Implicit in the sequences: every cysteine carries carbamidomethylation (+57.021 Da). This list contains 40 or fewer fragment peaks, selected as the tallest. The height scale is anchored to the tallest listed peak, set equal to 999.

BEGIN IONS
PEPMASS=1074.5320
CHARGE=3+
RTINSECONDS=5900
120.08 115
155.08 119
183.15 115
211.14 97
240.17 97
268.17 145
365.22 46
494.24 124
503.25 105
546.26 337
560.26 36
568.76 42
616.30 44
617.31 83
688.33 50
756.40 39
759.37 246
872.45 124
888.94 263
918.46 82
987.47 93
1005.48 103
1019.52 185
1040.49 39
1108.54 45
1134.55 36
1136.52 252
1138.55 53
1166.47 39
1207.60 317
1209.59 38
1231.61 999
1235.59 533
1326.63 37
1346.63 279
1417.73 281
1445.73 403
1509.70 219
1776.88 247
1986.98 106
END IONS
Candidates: {"QLRPYMESMVPLPGIYDPDFIAANQEAR": "very high"}
PTMs: none | Intensity explained: 94% | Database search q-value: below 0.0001 | Organism: Solanum lycopersicum | Measured neutral mass: 3220.574 Da
Fragment matches:
- 503.25: y4
- 617.31: y5
- 688.33: y6
- 759.37: y7
- 872.45: y8
- 1019.52: y9
- 1134.55: y10
- 1231.61: y11
- 616.30: y11^2
- 1346.63: y12
- 1509.70: y13
- 1776.88: y16
- 888.94: y16^2
- 1986.98: y18
- 918.46: b7
- 1005.48: b8
- 1136.52: b9
- 568.76: b9^2
- 1235.59: b10
- 1445.73: b12
- 987.47: b8-18
- 494.24: b8-18^2
- 1207.60: a10
- 1417.73: a12
- 155.08: int(PG)
- 183.15: int(PL-28)
- 211.14: int(PL)
- 268.17: int(LPG)
- 365.22: int(PLPG)
- 546.26: int(PGIYD)
- 120.08: imm. F

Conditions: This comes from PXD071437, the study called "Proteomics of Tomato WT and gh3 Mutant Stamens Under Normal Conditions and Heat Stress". Sample organism: Solanum lycopersicum. Sample details: strain: Micro-Tom; material: stamens from 10 mm floral buds. Protein digestion was performed with trypsin. MS/MS acquired on Q Exactive.